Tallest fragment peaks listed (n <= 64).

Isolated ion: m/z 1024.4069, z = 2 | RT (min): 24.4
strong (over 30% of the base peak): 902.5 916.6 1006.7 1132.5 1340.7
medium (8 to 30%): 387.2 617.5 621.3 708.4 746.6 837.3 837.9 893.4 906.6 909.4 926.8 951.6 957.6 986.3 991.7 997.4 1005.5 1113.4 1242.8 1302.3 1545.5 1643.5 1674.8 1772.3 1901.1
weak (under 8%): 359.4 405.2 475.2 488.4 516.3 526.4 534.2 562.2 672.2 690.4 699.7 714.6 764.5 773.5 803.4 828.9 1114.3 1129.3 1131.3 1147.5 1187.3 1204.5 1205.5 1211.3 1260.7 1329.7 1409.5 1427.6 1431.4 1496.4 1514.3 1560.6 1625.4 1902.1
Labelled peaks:
- 405.2: y3
- 534.2: y4
- 621.3: y5
- 708.4: y6
- 837.3: y7
- 1132.5: y9
- 1560.6: y13
- 359.4: b1
- 488.4: b2
- 617.5: b3
- 746.6: b4
- 803.4: b5
- 916.6: b6
- 1340.7: b9
- 1427.6: b10
- 516.3: y4-H2O
- 690.4: y6-H2O
- 1147.5: y10-H3PO4
- 1204.5: y11-H3PO4
- 1242.8: b9-H3PO4
- 1329.7: b10-H3PO4
- 1409.5: b10-H2O
- 1674.8: b13-H3PO4
- 902.5: b14-H3PO4++
- 1205.5: y11-H3PO4 13C
Peptide: (+229.16)-EEEEGIS(+79.97)QESSEEEQ
Est. probability: 0.98
Close rivals: none in contention
Mods: a TMT 6/10/11-plex tag on the N-terminus and phosphorylation on S7
Elemental formula: C75[13C]4H124N18[15N]O42P
Calculated mass: 2046.7993 Da
Precursor error: -0.0 ppm
Intensity explained: 53%
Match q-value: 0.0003
Protein: High mobility group protein HMG-I/HMG-Y (HMGA1, P17096)
Location: 93-107
Order not fixed by the main ion series: S7-Q8, E13-Q15

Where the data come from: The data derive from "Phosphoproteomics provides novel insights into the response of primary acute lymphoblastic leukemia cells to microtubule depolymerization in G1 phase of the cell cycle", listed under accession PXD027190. The specimen is from Homo sapiens. The study asks which protein expression and phosphorylation changes follow microtubule depolymerization by vincristine in G1-phase primary acute lymphoblastic leukemia cells. Elutriated G1 cells were treated with vehicle or vincristine for 12 h, with or without palbociclib pretreatment to block death induction, in biological triplicate and measured by TMT-multiplexed phosphoproteomics and total proteomics. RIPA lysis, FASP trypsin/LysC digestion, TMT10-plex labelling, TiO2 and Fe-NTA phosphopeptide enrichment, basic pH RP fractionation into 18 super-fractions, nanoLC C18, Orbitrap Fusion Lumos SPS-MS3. The peptides come from proteins digested with trypsin. MS instrument: Orbitrap Fusion Lumos. Fragment masses are of low resolution, good to about 0.5 m/z.